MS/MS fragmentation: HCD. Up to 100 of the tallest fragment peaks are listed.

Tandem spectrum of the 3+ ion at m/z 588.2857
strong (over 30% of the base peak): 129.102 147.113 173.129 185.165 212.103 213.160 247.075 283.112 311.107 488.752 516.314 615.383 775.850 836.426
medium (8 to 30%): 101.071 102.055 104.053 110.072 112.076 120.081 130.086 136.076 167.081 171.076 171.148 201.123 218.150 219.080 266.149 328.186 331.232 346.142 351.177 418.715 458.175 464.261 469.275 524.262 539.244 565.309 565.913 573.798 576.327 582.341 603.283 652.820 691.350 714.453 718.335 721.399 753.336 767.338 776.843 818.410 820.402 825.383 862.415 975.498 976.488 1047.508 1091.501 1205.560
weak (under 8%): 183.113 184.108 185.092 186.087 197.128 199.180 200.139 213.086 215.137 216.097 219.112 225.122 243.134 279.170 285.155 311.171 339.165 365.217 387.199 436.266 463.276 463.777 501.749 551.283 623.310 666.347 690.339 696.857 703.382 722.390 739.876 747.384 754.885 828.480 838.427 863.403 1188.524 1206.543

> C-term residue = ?
K = lysine.

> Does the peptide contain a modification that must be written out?
Yes. What should be reported: carbamidomethylation on C14.

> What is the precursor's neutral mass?
1761.835 Da, the result of (m/z minus 1.00728) times 3.

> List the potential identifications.
LVDMVNDGVEDLRC[Carbamidomethyl]K, probability 0.99

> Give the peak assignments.
imm E at 102.055 | imm M at 104.053 | y1-H2O at 129.102 | y1-NH3 at 130.086 | y1 at 147.113 | a2 at 185.165 | b2 at 213.160 | b3 at 328.186 | internal VDM at 346.142 | y8^2+ at 488.752 | y4 at 576.327 | y10^2+ at 603.283 | y11^2+ at 652.820 | y5 at 691.350 | y12^2+ at 718.335 | y13-NH3^2+ at 767.338 | y13^2+ at 775.850 | y6 at 820.402 | y14^2+ at 825.383 | y8 at 976.488 | y9 at 1091.501 | y10-NH3 at 1188.524 | y10 at 1205.560

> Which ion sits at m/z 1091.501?
The peak at m/z 1091.501 belongs to y9, i.e. the last 9 residues (DGVEDLRCK), charge 1+.